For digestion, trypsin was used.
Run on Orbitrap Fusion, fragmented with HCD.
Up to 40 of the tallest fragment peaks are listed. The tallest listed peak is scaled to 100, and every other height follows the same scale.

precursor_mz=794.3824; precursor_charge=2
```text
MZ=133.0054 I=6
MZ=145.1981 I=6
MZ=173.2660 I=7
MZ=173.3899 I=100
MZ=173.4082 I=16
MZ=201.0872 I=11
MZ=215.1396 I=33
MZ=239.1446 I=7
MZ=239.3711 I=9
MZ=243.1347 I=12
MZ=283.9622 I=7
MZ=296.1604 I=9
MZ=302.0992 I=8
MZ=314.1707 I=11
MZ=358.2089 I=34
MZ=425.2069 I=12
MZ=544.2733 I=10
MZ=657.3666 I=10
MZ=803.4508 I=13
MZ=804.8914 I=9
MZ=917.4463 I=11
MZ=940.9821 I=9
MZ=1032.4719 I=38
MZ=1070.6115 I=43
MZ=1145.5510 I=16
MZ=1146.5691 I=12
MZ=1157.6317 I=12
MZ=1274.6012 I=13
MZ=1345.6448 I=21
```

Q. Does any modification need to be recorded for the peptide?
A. Modified: yes (deamidation on Q7).

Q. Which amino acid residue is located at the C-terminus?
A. The residue is lysine (K).

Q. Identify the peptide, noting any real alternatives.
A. EIAELDQ[+0.9840]MLADPNK, 0.95

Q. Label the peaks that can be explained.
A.
m/z 358.2089: y3 +PNK
m/z 544.2733: y5 +AD
m/z 657.3666: y6 +L
m/z 917.4463: y8 +Q[+0.9840]M
m/z 1032.4719: y9 +D
m/z 1145.5510: y10 +L
m/z 1274.6012: y11 +E
m/z 1345.6448: y12 +A
m/z 243.1347: b2 +EI
m/z 314.1707: b3 +A
m/z 296.1604: b3-H2O
m/z 425.2069: b4-H2O
m/z 215.1396: a2
m/z 201.0872: AE internal

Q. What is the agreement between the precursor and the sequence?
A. Compared with the calculated m/z (794.3822), the error amounts to +0.3 ppm.

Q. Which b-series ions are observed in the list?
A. b2 and b3.

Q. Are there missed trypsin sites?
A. Missed sites: 0.